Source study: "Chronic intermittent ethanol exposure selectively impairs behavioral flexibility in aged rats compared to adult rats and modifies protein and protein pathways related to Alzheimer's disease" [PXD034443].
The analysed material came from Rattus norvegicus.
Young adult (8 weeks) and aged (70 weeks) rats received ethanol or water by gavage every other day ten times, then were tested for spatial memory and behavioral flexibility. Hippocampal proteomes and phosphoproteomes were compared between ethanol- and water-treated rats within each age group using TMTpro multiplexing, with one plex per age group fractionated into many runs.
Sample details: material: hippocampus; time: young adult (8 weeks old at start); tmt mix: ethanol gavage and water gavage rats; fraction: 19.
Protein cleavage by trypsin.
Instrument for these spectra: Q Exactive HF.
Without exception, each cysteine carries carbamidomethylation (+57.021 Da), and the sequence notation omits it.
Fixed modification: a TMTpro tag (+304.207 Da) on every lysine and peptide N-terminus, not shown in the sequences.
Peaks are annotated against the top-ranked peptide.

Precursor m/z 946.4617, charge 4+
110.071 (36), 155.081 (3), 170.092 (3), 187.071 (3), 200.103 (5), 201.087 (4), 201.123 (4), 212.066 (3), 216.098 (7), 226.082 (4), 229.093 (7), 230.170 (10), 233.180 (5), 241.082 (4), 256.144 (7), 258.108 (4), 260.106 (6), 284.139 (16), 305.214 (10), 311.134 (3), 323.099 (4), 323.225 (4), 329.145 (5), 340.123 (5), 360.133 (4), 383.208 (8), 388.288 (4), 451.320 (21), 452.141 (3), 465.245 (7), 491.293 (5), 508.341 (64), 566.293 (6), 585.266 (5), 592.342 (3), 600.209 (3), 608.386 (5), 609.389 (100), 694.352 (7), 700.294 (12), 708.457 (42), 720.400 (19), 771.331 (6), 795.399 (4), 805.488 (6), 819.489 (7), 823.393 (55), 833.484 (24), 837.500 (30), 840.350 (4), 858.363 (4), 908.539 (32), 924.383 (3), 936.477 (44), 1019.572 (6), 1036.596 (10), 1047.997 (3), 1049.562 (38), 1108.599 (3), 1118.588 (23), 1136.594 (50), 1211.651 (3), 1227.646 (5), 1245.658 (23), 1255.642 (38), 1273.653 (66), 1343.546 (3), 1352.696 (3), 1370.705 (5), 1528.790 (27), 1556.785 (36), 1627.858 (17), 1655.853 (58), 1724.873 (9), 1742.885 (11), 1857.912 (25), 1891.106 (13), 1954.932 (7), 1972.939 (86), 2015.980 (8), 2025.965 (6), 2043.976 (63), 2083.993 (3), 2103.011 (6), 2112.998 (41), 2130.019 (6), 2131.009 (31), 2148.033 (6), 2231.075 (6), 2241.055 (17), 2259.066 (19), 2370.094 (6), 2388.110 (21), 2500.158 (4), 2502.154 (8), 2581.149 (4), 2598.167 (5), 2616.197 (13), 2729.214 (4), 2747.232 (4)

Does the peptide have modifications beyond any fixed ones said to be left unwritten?
Negative.

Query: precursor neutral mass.
The expression (m/z − 1.00728) × 4 evaluates to 3781.818 Da.

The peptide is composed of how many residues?
Number of residues: 29.

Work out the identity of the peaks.
451.32 y1 +K; 508.34 y2 +G; 609.39 y3 +T; 708.46 y4 +V; 837.50 y5 +E; 908.54 y6 +A; 1036.60 y7 +Q; 465.25 b1 +C; 566.29 b2 +T; 694.35 b4 +AG; 823.39 b5 +E; 936.48 b6 +I; 1049.56 b7 +L; 1136.59 b8 +S; 1273.65 b9 +H; 1370.71 b10 +P; 1556.79 b11 +W; 1655.85 b12 +V; 1742.89 b13 +S; 1857.91 b14 +D; 1972.94 b15 +D; 2043.98 b16 +A; 2131.01 b17 +S; 2259.07 b18 +Q; 2388.11 b19 +E; 2502.15 b20 +N; 2616.20 b21 +N; 2747.23 b22 +M; 819.49 y5-H2O; 1019.57 y7-NH3; 1118.59 b8-H2O; 1255.64 b9-H2O; 1352.70 b10-H2O; 1724.87 b13-H2O; 1954.93 b15-H2O; 2025.97 b16-H2O; 2113.00 b17-H2O; 2241.06 b18-H2O; 2370.09 b19-H2O; 2598.17 b21-H2O; 2729.21 b22-H2O; 795.40 a5; 1108.60 a8; 1245.66 a9; 1528.79 a11; 1627.86 a12; 2015.98 a16; 2103.01 a17; 2231.08 a18; 187.07 internal GE; 200.10 internal QA; 201.09 internal AE; 201.12 internal LS; 216.10 internal SQ; 229.09 internal NN; 256.14 internal PW-CO; 258.11 internal QE; 260.11 internal MQ; 284.14 internal PW; 311.13 internal QAE-H2O; 329.15 internal QAE; 360.13 internal NNM; 383.21 internal PWV; 585.27 internal PWVSD; 700.29 internal PWVSDD; 110.07 H immonium; 305.21 whole tag

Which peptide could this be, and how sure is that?
CTAGEILSHPWVSDDASQENNMQAEVTGK
How sure: 0.99

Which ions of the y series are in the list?
y1, y2, y3, y4, y5, y6 and y7.